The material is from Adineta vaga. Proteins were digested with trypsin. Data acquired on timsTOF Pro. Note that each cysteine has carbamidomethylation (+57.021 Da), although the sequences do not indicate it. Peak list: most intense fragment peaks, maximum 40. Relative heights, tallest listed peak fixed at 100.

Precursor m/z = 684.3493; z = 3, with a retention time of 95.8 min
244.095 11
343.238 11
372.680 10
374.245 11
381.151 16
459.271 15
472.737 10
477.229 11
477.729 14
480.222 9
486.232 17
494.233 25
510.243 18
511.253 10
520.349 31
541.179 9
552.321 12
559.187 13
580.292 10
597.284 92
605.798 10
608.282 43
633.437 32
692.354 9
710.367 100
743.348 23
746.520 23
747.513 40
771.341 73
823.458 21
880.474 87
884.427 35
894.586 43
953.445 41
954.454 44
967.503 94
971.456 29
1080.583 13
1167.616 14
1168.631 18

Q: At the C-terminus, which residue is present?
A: Arginine, i.e. R.

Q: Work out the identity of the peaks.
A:
  510.243 y4
  597.284 y5
  710.367 y6
  823.458 y7
  880.474 y8
  967.503 y9
  1080.583 y10
  1167.616 y11
  381.151 b4
  494.233 b5
  608.282 b6
  771.341 b7
  884.427 b8
  971.456 b9
  486.232 b9++
  692.354 y6-H2O
  953.445 b9-H2O
  477.229 b9-H2O++
  605.798 b12-H2O++
  743.348 a7
  480.222 HDIN internal
  954.454 b9-H2O 13C

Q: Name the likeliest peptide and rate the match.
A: AGHDINYLSISGLLSMFGR
Estimated confidence: confident, 99%
Also possible: nothing close

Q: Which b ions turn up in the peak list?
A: b4, b5, b6, b7, b8 and b9.

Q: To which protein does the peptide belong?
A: Alpha-methylacyl-CoA racemase (JYZ213_LOCUS11372, A0A814ASY5, Adineta steineri), residues 122 to 140 (shared; other genes: 3).

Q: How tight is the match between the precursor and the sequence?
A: Using the theoretical m/z of 684.3508, one obtains an error of -2.2 ppm.